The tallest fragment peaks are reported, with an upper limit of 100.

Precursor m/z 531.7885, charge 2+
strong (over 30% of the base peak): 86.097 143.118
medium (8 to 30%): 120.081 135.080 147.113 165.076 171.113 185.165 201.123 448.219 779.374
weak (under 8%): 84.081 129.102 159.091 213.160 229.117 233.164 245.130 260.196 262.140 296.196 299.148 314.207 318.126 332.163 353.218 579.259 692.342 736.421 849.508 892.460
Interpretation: GILSLMWDK
Certainty: 99%
Theoretical neutral mass: 1061.5580 Da
Matched intensity: 75%
Bonds covered: 7 of 8
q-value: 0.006
Protein: VWFD domain-containing protein (A0A8C2NQE2)
Protein's organism: Capra hircus
Residues the ladder does not order: G1-I2
Fragment assignments: 86.097 -> immonium L/I, 143.118 -> a2, 171.113 -> b2, 779.374 -> y6, 147.113 -> y1, 201.123 -> int. LS, 448.219 -> y3, 892.460 -> y7, 129.102 -> y1-H2O, 84.081 -> immonium K-NH3, 159.091 -> immonium W, 579.259 -> y4, 262.140 -> y2, 692.342 -> y5, 296.196 -> int. ILS-H2O, 332.163 -> int. SLM, 314.207 -> int. ILS, 353.218 -> b4-H2O, 318.126 -> int. MW, 245.130 -> int. LM

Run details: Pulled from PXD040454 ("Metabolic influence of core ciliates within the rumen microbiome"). Source species: Capra hircus. Enzyme used for proteolysis: trypsin. Acquired on Q Exactive HF.